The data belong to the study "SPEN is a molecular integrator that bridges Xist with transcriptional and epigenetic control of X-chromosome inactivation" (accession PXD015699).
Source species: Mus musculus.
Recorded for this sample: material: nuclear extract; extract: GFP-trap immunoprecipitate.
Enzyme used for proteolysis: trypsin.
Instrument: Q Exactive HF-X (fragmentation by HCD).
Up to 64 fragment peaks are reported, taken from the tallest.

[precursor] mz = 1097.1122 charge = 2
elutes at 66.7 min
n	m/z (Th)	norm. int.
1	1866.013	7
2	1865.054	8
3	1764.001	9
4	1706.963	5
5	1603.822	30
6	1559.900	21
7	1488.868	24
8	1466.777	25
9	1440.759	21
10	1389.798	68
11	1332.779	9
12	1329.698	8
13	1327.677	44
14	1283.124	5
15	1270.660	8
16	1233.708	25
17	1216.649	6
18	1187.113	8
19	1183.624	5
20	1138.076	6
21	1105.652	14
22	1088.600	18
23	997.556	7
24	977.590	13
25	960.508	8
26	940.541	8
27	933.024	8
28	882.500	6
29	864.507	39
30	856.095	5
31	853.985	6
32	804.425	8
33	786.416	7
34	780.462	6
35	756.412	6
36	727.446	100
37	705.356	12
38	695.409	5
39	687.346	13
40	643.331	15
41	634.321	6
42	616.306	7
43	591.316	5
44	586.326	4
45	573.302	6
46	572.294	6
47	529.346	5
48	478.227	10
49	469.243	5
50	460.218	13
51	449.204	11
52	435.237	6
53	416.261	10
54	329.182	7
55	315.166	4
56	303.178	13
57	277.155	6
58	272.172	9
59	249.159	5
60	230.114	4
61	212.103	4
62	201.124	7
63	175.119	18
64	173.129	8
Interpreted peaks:
173.13 → a2
175.12 → y1
201.12 → b2
212.10 → int(QT-18)
230.11 → int(QT)
303.18 → y2
329.18 → b3
416.26 → y3
469.24 → b5-18
529.35 → y4
616.31 → b6-18
634.32 → b6
687.35 → b7-18
695.41 → y12^2
705.36 → b7
727.45 → y6
780.46 → y14^2
786.42 → b8-18
804.43 → b8
853.99 → y15^2
864.51 → y7
882.50 → y16^2
933.02 → y17^2
960.51 → b10
977.59 → y8
1088.60 → parent-17^2
1105.65 → y9
1233.71 → y10
1332.78 → y11
1389.80 → y12
1466.78 → b14
1488.87 → y13
1559.90 → y14
1706.96 → y15
1764.00 → y16
1865.05 → y17
Possible identities:
#1 SLQTGFAVGVQQLHPTLIQR - 0.99
Modified residues: none
Formula: C98H161N29O28
Bonds covered: 17 of 19
Organism: Mus musculus
Measured neutral mass: 2192.210 Da
Probably mixed in: IYNSIYIGSQDALIAHYPR, 2+, precursor 1097.57. Ions: y2 272.17, b2 277.16, y3 435.24, b4 478.23, y4 572.29, b5 591.32, y5 643.33, y6 756.41, y8 940.54, y10 1183.62, y11 1270.66, y12 1327.68, y13 1440.76, y14 1603.82